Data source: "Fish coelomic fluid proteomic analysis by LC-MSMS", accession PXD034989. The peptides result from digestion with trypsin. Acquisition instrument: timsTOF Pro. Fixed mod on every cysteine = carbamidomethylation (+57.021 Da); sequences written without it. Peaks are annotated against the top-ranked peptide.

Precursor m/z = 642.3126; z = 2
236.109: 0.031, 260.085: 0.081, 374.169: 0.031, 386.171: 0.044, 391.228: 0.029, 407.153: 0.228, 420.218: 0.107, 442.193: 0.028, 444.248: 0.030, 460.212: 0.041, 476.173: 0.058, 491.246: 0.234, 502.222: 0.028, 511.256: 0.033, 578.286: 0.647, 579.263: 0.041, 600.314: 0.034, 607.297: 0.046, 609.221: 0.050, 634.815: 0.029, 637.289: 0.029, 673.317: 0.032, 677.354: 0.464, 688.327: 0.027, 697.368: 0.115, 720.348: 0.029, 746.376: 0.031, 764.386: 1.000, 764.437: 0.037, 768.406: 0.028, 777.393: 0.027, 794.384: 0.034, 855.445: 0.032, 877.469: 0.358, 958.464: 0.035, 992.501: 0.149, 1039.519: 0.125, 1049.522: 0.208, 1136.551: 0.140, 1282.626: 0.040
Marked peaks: 260.085 = internal-SGD | 407.153 = b4 | 420.218 = y4 | 502.222 = b5-H2O | 578.286 = y6 | 677.354 = y7 | 688.327 = b7-H2O | 746.376 = y8-H2O | 764.386 = y8 | 877.469 = y9 | 992.501 = y10 | 1049.522 = y11 | 1136.551 = y12
Peptide call: FSGDLSVSAGSTR [high]
PTMs: none
Theoretical neutral mass: 1282.6153 Da
Mass error: -3.7 ppm
Share of listed intensity explained: 72%
Bond coverage: 8 of 12
Measured neutral mass: 1282.611 Da